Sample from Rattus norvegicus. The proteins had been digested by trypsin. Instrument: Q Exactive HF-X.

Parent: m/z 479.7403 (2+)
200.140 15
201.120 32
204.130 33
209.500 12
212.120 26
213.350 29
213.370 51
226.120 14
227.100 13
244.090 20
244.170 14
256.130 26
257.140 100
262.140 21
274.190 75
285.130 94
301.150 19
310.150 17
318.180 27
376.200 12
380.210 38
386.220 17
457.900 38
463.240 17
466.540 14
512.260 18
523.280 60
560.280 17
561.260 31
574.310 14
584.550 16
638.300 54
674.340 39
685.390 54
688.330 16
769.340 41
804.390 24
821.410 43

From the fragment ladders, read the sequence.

The precursor at m/z 479.7403, charge 2+, has a neutral mass of 957.466 Da.

Starting from water plus a proton (19.018), the y series reads from the C-terminus:
y2 204.130: +185.112 = a gap consistent with G + K
y3 318.180: +114.050 = N
y5 561.260: +243.080 = a gap consistent with D + Q, or E + N
y6 674.340: +113.080 = L/I
y7 821.410: +147.070 = F
What is left from the last y ion to MH+: 137.06 = H

The b ions, taken from the N-terminus, build up from a proton (1.007):
b2 285.130: +284.123 = a gap consistent with F + H
b4 512.260: +227.130 = a gap consistent with A + R, or L/I + N, or Q + V

b 512.260 plus y 561.260 differs from the neutral mass plus two protons by 114.04 = N
b 512.260 plus y 318.180 differs from the neutral mass plus two protons by 129.04 = E

Combined: HFLNEN<gap 185.112>. These steps give only the mass of each gap. I and L are not distinguished.

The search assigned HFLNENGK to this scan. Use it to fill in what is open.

185.112 = GK (calculated 185.116)
Whole peptide: calculated 957.467 Da, measured 957.466.

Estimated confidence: 0.99
Matched peaks: 204.13: y2 +GK | 318.18: y3 +N | 561.26: y5 +NE | 674.34: y6 +L | 821.41: y7 +F | 285.13: b2 +HF | 512.26: b4 +LN | 301.15: y3-NH3 | 804.39: y7-NH3 | 380.21: b3-H2O | 257.14: a2